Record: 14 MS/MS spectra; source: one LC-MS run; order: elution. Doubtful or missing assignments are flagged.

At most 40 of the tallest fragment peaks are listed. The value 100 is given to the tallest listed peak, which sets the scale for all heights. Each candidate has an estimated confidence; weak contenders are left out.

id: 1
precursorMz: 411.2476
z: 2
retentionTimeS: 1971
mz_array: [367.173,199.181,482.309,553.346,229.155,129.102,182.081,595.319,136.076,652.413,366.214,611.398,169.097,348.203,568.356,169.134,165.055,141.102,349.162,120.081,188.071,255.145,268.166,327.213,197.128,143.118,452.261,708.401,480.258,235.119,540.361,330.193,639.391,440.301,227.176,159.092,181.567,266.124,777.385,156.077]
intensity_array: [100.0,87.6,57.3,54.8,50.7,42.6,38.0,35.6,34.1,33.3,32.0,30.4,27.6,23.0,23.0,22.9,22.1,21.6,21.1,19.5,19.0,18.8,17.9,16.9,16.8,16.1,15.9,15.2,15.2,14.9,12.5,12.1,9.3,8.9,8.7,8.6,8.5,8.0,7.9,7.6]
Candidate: IITQHPL (70%)
Labelled peaks:
229.16,y2
366.21,y3
595.32,y5
708.40,y6
227.18,b2
348.20,y3-18
199.18,a2
349.16,int. TQH-18
367.17,int. TQH
480.26,int. ITQH

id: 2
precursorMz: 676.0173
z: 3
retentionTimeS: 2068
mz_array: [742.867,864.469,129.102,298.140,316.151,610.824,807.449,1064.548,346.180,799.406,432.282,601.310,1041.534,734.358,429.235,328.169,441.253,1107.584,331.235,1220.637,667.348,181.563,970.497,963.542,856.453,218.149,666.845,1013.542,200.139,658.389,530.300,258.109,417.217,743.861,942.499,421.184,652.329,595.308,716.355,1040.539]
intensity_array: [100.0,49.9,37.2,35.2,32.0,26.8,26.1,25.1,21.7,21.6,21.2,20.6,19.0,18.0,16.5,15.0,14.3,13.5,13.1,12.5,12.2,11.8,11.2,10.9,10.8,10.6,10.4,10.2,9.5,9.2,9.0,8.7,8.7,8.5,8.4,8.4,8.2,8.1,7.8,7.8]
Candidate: DSLLIPADHPSRKKGDNY (90%)
Elemental formula: C88H140N26O29
Precursor mass error: +1.0 ppm
Order not shown by the fragments: D1-L3, P6-D8, P10-Y18
Labelled peaks:
1064.55,y9
601.31,y10^2+
742.87,y13^2+
799.41,y14^2+
316.15,b3
429.24,b4
734.36,y13-17^2+
298.14,b3-18
1041.53,b10-18
421.18,int. PADH

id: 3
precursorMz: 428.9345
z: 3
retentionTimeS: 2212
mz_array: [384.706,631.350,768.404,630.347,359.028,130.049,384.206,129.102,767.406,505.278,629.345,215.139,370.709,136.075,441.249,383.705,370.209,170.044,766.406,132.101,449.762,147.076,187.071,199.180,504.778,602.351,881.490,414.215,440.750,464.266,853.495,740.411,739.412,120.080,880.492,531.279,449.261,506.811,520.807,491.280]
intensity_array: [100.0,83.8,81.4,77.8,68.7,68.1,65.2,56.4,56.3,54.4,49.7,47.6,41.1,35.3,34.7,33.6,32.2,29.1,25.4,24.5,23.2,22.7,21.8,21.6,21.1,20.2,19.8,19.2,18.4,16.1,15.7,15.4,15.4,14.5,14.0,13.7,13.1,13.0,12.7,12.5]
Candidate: KKTKTENPLIL (85%)
Elemental formula: C58H105N15O17
Precursor mass error: +0.3 ppm
Order not shown by the fragments: T3-P8
Labelled peaks:
132.10,y1
129.10,b2^2+
464.27,b8^2+
520.81,b9^2+

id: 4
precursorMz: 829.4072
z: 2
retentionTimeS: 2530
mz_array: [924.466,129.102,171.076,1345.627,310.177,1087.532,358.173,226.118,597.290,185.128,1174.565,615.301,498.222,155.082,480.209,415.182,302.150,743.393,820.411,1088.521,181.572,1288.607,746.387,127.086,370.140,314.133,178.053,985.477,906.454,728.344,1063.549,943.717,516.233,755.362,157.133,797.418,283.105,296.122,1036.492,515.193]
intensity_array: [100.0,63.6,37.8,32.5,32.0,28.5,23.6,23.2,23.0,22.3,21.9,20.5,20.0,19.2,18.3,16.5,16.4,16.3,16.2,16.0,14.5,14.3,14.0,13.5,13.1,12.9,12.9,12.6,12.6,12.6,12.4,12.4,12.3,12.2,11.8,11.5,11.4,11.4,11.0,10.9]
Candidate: IAQGNSYPSETTVKY (99%)
Elemental formula: C73H112N18O26
Precursor mass error: +0.2 ppm
Order not shown by the fragments: I1-A2, P8-V13, K14-Y15
Labelled peaks:
310.18,y2
924.47,y8
1087.53,y9
1174.57,y10
1288.61,y11
1345.63,y12
185.13,b2
906.45,y8-18
728.34,y13-18^2+
157.13,a2
296.12,int. PSE-18
314.13,int. PSE
415.18,int. PSET
516.23,int. PSETT
615.30,int. PSETTV

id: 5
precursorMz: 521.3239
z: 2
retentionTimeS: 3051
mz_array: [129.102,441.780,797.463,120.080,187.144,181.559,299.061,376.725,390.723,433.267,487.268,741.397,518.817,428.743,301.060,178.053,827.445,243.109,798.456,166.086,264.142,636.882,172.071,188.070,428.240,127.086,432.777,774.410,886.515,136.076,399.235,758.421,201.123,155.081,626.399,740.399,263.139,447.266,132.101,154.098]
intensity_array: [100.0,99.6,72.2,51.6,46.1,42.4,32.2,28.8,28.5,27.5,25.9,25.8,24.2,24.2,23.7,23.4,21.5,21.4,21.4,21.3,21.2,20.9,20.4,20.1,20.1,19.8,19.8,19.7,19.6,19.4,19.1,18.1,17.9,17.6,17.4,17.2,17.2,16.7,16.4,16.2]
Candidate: ERKLVGNIL (40%)
Labelled peaks:
132.10,y1
626.40,b5
797.46,b7
399.24,b7^2+
390.72,b7-17^2+
447.27,b8-17^2+

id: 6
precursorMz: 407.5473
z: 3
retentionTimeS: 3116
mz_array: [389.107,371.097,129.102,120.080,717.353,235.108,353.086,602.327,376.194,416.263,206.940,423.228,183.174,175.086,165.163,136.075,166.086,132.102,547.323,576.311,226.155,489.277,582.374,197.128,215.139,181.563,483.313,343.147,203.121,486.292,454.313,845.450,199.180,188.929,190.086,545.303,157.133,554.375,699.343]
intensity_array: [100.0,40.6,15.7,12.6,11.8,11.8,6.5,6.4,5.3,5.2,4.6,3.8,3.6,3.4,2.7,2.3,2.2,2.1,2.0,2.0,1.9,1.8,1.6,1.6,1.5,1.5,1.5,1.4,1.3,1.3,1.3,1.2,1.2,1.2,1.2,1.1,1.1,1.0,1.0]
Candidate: DFLKDGEGRAL (99%)
Elemental formula: C53H85N15O18
Precursor mass error: +0.3 ppm
Order not shown by the fragments: D1-L3, G8-A10
Labelled peaks:
132.10,y1
416.26,y4
545.30,y5
602.33,y6
717.35,y7
845.45,y8
423.23,y8^2+
699.34,y7-18
235.11,a2
120.08,imm. F

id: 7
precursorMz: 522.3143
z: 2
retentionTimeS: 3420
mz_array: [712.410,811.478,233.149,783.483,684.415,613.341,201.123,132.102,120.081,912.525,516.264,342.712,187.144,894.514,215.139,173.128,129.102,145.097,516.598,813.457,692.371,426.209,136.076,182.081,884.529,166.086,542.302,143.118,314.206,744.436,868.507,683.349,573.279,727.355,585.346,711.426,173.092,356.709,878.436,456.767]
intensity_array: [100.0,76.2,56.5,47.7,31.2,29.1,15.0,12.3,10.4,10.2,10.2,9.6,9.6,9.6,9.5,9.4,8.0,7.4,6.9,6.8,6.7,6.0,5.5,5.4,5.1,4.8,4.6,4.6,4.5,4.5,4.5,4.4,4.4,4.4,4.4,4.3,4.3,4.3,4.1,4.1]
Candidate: GQRVTAVVTL (95%)
Elemental formula: C45H82N14O14
Precursor mass error: +0.5 ppm
Order not shown by the fragments: G1-T5
Labelled peaks:
132.10,y1
233.15,y2
542.30,b5
613.34,b6
712.41,b7
356.71,b7^2+
811.48,b8
912.53,b9
456.77,b9^2+
215.14,y2-18
314.21,y3-18
894.51,b9-18
585.35,a6
684.42,a7
783.48,a8
884.53,a9
145.10,int. TA-28
173.09,int. TA
173.13,int. VT-28
201.12,int. VT

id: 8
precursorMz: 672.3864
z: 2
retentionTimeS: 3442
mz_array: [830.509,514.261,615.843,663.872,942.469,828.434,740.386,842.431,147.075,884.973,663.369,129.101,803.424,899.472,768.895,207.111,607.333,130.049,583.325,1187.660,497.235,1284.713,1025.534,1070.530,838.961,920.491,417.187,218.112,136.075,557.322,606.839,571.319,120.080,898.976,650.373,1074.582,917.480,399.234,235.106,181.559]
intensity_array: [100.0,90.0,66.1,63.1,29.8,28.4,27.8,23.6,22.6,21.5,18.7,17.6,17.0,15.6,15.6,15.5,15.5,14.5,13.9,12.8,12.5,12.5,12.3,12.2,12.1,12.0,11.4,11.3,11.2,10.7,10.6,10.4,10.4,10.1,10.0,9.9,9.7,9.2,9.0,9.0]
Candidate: RIEDIRATSVAL (99%)
Elemental formula: C57H102N18O19
Precursor mass error: +1.0 ppm
Order not shown by the fragments: I5-V10
Labelled peaks:
830.51,y8
1074.58,y10
1187.66,y11
399.23,b3
514.26,b4
571.32,b10^2+
606.84,b11^2+
497.24,b4-17
1025.53,b9-17
663.87,prec-17^2+

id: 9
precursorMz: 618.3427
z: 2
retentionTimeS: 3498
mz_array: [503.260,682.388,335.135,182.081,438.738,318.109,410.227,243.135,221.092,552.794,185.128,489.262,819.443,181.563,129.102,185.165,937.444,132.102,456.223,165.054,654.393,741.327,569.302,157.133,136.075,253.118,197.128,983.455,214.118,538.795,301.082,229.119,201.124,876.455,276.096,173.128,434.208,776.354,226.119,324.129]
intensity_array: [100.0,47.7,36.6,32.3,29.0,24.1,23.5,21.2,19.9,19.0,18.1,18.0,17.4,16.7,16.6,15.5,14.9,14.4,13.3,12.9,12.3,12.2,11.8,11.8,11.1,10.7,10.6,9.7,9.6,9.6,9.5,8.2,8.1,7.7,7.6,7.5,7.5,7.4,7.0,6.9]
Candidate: RPSDLIHGEVL (95%)
Elemental formula: C54H90N16O17
Precursor mass error: +3.1 ppm
Order not shown by the fragments: R1-D4
Labelled peaks:
132.10,y1
456.22,b4
569.30,b5
682.39,b6
819.44,b7
410.23,b7^2+
438.74,b8^2+
503.26,b9^2+
552.79,b10^2+
654.39,a6
201.12,int. DL-28
229.12,int. DL
324.13,int. HGE

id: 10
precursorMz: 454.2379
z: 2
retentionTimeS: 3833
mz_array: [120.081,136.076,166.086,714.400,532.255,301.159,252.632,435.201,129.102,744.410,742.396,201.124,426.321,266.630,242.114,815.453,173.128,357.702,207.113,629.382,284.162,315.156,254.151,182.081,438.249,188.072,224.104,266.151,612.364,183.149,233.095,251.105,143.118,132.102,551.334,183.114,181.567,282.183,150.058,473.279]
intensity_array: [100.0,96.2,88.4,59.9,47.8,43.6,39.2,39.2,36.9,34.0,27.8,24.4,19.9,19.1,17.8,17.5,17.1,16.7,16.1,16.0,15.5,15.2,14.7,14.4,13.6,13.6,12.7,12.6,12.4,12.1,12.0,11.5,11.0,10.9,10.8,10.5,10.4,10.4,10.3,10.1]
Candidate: YDRPPLF (98%)
Elemental formula: C44H62N10O11
Precursor mass error: +1.4 ppm
Order not shown by the fragments: none
Labelled peaks:
166.09,y1
473.28,y4
629.38,y5
744.41,y6
435.20,b3
532.26,b4
266.63,b4^2+
315.16,b5^2+
742.40,b6
251.11,a2
714.40,a6
120.08,imm. F
136.08,imm. Y

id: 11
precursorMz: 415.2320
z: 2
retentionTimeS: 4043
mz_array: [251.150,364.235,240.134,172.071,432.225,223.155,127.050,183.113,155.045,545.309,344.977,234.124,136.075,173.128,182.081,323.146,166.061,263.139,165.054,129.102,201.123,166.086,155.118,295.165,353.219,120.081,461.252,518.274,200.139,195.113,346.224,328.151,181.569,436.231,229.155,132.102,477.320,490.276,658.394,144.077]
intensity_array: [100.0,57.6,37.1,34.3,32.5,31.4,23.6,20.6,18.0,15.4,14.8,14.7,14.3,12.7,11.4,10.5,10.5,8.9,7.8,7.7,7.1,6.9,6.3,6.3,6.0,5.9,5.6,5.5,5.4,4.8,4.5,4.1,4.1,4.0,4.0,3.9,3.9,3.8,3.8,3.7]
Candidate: GNILHLY (98%)
Elemental formula: C39H60N10O10
Precursor mass error: +0.1 ppm
Order not shown by the fragments: G1-N2
Labelled peaks:
182.08,y1
295.17,y2
432.23,y3
545.31,y4
658.39,y5
172.07,b2
155.05,b2-17
518.27,b5-17
144.08,a2
364.24,int. ILH
477.32,int. ILHL
136.08,imm. Y

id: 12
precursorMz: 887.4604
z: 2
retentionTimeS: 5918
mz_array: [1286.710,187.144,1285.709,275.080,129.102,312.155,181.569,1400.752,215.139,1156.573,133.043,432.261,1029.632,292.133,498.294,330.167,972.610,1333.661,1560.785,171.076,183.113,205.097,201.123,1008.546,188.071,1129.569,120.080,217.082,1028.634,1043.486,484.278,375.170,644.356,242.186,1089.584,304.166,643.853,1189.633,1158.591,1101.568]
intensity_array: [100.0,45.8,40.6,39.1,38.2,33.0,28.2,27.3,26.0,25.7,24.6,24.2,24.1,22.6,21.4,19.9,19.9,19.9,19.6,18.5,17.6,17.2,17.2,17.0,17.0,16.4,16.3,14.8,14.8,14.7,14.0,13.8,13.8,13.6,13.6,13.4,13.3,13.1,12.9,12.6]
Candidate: TIC(cam)NPC(cam)GPVQRIVIF (60%)
Labelled peaks:
1028.63,y9
1285.71,y11
215.14,b2
375.17,b3
187.14,a2
120.08,imm. F
133.04,imm. C(cam)

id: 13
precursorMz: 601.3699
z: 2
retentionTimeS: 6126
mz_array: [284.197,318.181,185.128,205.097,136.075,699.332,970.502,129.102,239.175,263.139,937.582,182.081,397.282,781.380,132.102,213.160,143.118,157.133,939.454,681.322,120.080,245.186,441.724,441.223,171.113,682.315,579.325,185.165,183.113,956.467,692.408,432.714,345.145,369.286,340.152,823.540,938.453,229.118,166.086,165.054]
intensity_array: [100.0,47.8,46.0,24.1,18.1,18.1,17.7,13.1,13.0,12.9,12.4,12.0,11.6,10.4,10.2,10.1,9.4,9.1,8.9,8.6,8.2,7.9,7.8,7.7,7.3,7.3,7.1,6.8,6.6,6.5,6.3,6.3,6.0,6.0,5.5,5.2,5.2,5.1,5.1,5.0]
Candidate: ALVKGLLAGNVF (70%)
Labelled peaks:
166.09,y1
185.13,b2
284.20,b3
823.54,b9
937.58,b10
157.13,a2
120.08,imm. F

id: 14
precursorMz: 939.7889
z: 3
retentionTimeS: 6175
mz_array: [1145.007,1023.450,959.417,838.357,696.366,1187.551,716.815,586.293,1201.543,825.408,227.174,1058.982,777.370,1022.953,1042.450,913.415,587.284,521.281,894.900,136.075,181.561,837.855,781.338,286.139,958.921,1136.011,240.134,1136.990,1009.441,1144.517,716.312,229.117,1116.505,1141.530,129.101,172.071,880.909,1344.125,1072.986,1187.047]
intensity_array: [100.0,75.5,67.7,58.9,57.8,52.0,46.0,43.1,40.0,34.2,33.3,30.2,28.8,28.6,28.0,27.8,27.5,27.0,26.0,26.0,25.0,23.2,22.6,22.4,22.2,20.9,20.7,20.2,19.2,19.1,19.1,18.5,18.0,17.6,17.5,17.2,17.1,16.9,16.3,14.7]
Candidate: none found

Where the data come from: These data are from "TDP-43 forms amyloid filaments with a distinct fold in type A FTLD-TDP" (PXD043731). The sample was sourced from Homo sapiens. For digestion, chymotrypsin was used. Tandem mass spectra were obtained on Orbitrap Eclipse by means of HCD fragmentation.